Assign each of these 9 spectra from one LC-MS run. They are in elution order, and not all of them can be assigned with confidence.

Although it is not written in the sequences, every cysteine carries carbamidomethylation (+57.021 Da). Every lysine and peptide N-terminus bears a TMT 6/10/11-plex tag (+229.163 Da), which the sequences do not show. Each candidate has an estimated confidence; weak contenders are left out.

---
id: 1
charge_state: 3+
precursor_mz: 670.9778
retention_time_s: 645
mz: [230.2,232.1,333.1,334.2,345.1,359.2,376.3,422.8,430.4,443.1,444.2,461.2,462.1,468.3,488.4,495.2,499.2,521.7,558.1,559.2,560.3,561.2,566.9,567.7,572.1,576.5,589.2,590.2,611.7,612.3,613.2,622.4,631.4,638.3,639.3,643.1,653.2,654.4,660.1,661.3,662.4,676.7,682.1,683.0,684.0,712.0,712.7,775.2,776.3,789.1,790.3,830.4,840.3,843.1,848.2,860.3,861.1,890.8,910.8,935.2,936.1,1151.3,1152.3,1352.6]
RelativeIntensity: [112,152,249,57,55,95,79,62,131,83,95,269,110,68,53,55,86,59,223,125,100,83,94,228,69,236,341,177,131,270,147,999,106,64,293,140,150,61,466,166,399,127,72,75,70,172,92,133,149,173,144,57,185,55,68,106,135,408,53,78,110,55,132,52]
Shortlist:
* SLQGCCSEAEAQQTGR, secure
Monoisotopic mass: 2009.9098 Da | Precursor mass error: +0.9 ppm | Intensity explained: 48% | Protein: Granule associated Rac and RHOG effector protein 1 (GARRE1, O15063) | Order not shown by the fragments: L2-Q3, G4-C5, G15-R16
Annotation:
232.1,y2
333.1,y3
461.2,y4
589.2,y5
660.1,y6
789.1,y7
860.3,y8
495.2,y9^2
848.2,y15^2
558.1,b3
775.2,b5
935.2,b6
1151.3,b8
576.5,b8^2
611.7,b9^2
676.7,b10^2
712.0,b11^2
776.3,b12^2
840.3,b13^2
890.8,b14^2
443.1,y4-18
444.2,y4-17
572.1,y5-17
643.1,y6-17
430.4,b2 or y8^2
462.1,y4 13C
590.2,y5 13C

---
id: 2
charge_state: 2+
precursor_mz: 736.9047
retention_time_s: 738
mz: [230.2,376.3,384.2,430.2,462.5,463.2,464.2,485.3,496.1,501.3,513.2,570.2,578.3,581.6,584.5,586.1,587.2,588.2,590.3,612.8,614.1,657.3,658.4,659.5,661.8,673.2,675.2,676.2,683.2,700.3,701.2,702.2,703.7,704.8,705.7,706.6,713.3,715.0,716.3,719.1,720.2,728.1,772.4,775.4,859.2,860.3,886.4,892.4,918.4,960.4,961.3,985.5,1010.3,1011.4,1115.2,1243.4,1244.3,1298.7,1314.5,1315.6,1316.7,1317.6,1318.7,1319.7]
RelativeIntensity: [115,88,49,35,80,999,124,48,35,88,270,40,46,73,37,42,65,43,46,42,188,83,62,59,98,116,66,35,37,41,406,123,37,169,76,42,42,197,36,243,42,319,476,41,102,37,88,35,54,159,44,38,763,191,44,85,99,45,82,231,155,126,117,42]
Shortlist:
* PGETSPPDSK, secure
Monoisotopic mass: 1471.7924 Da | Precursor mass error: +1.6 ppm | Intensity explained: 61% | Protein: Ankycorbin (RAI14, Q9P0K7) | Order not shown by the fragments: P1-G2
Annotation:
376.3,y1
463.2,y2
578.3,y3
675.2,y4
772.4,y5
859.2,y6
430.2,y6^2
960.4,y7
384.2,b2
513.2,b3
614.1,b4
701.2,b5
1010.3,b8
657.3,y4-18
683.2,b5-18
485.3,a3
586.1,a4
673.2,a5
728.1,precursor-18^2
464.2,y2 13C
676.2,y4 13C
702.2,b5 13C
860.3,y6 13C
961.3,y7 13C
1011.4,b8 13C

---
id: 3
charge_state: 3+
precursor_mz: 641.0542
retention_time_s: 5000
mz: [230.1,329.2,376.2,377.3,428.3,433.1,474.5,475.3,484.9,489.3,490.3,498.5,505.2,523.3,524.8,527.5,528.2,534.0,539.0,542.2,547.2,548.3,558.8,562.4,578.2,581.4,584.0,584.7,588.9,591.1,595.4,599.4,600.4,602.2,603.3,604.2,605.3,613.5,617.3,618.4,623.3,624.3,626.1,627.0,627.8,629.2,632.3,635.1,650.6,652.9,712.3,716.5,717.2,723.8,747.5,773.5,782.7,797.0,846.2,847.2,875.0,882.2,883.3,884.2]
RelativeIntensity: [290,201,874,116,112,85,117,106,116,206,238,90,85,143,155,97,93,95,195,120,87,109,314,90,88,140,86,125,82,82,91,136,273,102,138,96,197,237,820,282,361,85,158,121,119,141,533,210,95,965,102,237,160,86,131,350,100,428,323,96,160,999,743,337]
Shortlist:
* VVNAVLTQIDQIK, carrying a sodium ion in place of a proton (+21.982 Da) at an undetermined site, probable
Protein: Pachytene checkpoint protein 2 homolog (TRIP13, Q15645)
Annotation:
376.2,y1
489.3,y2
617.3,y3
498.5,y6^2
605.3,y8^2
747.5,y11^2
797.0,y12^2
329.2,b1
428.3,b2
542.2,b3
712.3,b5
652.9,b10^2
773.5,b12^2
599.4,y3-18
635.1,precursor-18^3
377.3,y1 13C
618.4,y3 13C

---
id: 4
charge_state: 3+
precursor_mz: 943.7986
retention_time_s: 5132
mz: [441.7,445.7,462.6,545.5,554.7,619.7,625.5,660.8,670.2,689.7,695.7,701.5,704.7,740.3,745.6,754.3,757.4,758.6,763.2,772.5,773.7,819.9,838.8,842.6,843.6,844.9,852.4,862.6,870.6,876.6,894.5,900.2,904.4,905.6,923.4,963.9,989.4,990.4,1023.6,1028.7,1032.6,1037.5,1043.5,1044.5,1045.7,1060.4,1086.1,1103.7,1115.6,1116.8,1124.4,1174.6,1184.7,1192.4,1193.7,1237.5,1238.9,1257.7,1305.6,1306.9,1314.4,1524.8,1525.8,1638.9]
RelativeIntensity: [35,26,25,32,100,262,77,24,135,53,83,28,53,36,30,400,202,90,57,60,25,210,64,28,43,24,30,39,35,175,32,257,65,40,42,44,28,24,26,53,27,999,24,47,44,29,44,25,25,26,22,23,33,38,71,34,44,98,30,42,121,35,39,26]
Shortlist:
* EMAQYASNITSVLCQFPSQQIAN, probable
Monoisotopic mass: 2828.3676 Da | Precursor mass error: +2.2 ppm | Intensity explained: 34% | Protein: Acetyl-CoA carboxylase 1 (ACACA, Q13085) | Order not shown by the fragments: E1-Y5, S7-I9, S11-V12, P17-N23
Annotation:
757.4,y7
904.4,y8
1032.6,y9
1192.4,y10
1305.6,y11
852.4,b5
923.4,b6
1237.5,b9
619.7,b9^2
670.2,b10^2
1524.8,b12
819.9,b13^2
1174.6,y10-18
754.3,b12-18^2
758.6,y7 13C
905.6,y8 13C
1525.8,b12 13C

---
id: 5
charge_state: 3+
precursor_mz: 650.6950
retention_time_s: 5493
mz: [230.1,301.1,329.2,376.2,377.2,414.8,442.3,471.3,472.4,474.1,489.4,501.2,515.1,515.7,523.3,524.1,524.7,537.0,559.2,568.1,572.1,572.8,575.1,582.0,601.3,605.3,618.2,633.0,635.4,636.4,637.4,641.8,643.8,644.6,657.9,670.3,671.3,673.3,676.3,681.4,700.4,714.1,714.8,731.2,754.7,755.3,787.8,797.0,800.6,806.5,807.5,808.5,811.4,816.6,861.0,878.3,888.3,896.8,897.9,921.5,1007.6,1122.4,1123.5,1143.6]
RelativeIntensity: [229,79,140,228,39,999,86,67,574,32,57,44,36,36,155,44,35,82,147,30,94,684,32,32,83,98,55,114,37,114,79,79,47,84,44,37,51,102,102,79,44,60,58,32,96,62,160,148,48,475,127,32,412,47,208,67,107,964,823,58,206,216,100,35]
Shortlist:
* VIYAMAEDGLLFK, carrying a sodium ion in place of a proton (+21.982 Da) at an undetermined site, probable
Annotation:
376.2,y1
523.3,y2
636.4,y3
806.5,y5
472.4,y6^2
537.0,y7^2
1143.6,y8
572.1,y8^2
673.3,y10^2
754.7,y11^2
811.4,y12^2
329.2,b1
442.3,b2
605.3,b3
676.3,b4
1007.6,b7
601.3,b9^2
657.9,b10^2
787.8,b12^2
301.1,a1
644.6,precursor-18^3
377.2,y1 13C
524.1,y2 13C
807.5,y5 13C

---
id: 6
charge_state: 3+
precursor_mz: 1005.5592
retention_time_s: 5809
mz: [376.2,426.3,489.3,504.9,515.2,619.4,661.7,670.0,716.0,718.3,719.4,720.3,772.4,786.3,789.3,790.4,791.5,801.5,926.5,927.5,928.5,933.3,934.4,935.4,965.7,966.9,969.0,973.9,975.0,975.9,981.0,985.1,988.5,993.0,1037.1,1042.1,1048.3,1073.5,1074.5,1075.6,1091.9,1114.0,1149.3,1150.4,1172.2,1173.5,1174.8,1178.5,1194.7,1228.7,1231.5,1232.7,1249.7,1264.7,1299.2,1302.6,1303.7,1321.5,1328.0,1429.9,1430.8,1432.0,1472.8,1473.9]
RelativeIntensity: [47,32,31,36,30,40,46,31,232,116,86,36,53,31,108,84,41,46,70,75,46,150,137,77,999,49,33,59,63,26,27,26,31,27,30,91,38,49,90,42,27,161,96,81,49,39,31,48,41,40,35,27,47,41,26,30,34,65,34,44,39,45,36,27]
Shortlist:
* GVEITGFPEAQ(+0.98)ALGLEVFHAGTALK, uncertain
Annotation:
376.2,y1
489.3,y2
718.3,y5
789.3,y6
926.5,y7
1073.5,y8
993.0,y17^2
515.2,b3
786.3,b6
933.3,b7
716.0,b12^2
1114.0,b19^2
1149.3,b20^2

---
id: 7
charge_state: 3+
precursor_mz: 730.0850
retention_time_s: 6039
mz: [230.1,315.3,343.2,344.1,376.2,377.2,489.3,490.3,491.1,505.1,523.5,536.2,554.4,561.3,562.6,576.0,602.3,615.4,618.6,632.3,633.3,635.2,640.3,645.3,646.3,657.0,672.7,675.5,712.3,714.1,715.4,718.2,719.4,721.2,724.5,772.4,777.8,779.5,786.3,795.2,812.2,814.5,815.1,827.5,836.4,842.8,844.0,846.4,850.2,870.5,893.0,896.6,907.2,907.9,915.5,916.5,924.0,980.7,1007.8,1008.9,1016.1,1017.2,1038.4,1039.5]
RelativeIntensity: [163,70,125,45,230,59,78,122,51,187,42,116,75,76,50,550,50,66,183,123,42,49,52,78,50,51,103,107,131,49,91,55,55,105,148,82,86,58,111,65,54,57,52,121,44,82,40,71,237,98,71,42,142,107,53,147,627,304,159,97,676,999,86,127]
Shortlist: no confident match

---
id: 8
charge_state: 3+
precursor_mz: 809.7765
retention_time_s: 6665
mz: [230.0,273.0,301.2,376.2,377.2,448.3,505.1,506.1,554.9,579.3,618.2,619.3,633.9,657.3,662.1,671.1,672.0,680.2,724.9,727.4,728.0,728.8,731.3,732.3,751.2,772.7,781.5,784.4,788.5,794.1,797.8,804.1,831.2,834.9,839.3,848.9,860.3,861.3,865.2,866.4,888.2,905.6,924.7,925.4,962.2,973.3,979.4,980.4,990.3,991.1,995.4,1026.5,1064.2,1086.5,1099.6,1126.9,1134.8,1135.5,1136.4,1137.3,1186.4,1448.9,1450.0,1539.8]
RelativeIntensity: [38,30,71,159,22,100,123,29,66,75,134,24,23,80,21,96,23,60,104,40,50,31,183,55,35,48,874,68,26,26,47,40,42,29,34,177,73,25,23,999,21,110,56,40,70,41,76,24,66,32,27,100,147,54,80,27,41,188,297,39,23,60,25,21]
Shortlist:
* AFMTADLPNELIELLEK with a sodium ion in place of a proton (+21.982 Da) (unlocalised), probable
Annotation:
376.2,y1
505.1,y2
618.2,y3
731.3,y4
860.3,y5
1086.5,y7
1448.9,y10
724.9,y10^2
781.5,y11^2
990.3,y15^2
1064.2,y16^2
301.2,b1
448.3,b2
579.3,b3
680.2,b4
751.2,b5
866.4,b6
979.4,b7
671.1,b10^2
728.0,b11^2
784.4,b12^2
848.9,b13^2
905.6,b14^2
962.2,b15^2
1026.5,b16^2
273.0,a1
377.2,y1 13C
506.1,y2 13C
732.3,y4 13C
861.3,y5 13C
980.4,b7 13C
1450.0,y10 13C

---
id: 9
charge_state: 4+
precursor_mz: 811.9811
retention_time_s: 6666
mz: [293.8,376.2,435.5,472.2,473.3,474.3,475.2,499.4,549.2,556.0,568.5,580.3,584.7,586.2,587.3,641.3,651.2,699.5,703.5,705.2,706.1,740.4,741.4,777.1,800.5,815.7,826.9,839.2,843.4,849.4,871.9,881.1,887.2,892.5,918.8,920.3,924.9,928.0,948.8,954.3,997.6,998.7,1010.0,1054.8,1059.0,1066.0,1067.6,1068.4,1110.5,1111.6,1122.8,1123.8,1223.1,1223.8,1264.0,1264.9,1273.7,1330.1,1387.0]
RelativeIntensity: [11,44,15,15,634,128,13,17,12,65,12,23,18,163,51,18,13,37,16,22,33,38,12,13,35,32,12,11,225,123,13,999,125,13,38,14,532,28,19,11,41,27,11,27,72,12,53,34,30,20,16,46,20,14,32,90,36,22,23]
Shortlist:
* ALGLGVEQLPVVFEDVVLHQ(+0.98)ATILPK, outside chance
* ALGLGVEQLPVVFEDVVLHQATILPK at M+1, outside chance
* ALGLGVEQ(+0.98)LPVVFEDVVLHQATILPK, outside chance
Annotation for the first candidate:
376.2,y1
473.3,y2
586.2,y3
699.5,y4
800.5,y5
740.4,b6
997.6,b8
1110.5,b9
1054.8,b18^2
1223.1,b21^2
1273.7,b22^2
1387.0,b24^2
1059.0,y17-18^2
1264.9,b22-18^2
474.3,y2 13C
587.3,y3 13C
741.4,b6 13C
998.7,b8 13C
1111.6,b9 13C

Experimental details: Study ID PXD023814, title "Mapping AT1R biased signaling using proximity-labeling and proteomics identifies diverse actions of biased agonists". The sample comes from Homo sapiens. The study maps proteins near the angiotensin II type 1 receptor (AT1R) after stimulation with six ligands of different bias (full agonist, partial agonist, G protein-biased and beta-arrestin-biased agonists) at 90 s, 10 min and 60 min, using APEX peroxidase proximity labeling in receptor-overexpressing cells. Biotinylated proteins were enriched and quantified by multiplexed TMT proteomics, with four independent experiments per time point. Conditions of this sample: material: cells (streptavidin-enriched proximity-labeled proteins); genotype: doxycycline-inducible AT1R-APEX overexpression; extract: biotin-streptavidin enrichment; method: TMT multiplexed labeling, Orbitrap. Proteolytic enzyme: trypsin. These are CID spectra. MS2 resolution: low (0.5 m/z tolerance).